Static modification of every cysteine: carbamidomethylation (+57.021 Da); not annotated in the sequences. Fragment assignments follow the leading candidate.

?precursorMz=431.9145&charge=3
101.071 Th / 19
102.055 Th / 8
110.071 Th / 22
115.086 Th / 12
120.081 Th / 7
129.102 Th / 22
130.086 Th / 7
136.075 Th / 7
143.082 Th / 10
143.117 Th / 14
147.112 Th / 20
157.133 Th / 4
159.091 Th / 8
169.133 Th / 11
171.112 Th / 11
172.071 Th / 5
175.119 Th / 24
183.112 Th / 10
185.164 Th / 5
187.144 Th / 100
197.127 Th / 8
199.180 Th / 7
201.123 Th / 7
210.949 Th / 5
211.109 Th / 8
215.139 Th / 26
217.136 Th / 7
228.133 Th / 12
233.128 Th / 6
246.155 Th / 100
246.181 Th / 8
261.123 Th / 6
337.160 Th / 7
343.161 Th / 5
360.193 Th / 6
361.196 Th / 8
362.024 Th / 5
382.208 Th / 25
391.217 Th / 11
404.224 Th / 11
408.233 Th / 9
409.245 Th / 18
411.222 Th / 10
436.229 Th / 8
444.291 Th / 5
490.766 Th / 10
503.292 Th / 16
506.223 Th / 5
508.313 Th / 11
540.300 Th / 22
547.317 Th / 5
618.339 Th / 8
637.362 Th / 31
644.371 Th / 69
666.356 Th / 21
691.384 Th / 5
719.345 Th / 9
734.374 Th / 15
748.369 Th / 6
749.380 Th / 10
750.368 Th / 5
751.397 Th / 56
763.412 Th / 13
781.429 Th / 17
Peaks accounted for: 175.119 is y1 +R; 547.317 is y5; 644.371 is y6 +P; 781.429 is y7 +H; 391.217 is y7 2+; 490.766 is y9 2+ +AQ; 540.300 is y10 2+ +V; 215.139 is b2 +TL; 763.412 is y7-H2O; 197.127 is b2-H2O; 187.144 is a2; 337.160 is internal AQH; 436.229 is internal VAQH; 101.071 is Imm-Q; 110.071 is Imm-H
Possible identities:
#1 TLVAQHPSLATR, probability 99%
Modifications: none | Chemical formula: C56H96N18O17 | Theoretical neutral mass: 1292.7201 Da | Precursor mass error: +1.2 ppm | Matched intensity: 37% | Bond coverage: 6 of 11 | Measured neutral mass: 1292.722 Da | Residues the ladder does not order: T1-L2, A4-Q5, S8-T11

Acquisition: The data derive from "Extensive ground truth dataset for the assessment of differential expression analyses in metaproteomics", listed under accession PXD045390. Proteins were cut into peptides with trypsin. Peptides were fragmented with HCD and the spectra were recorded on Orbitrap Exploris 480.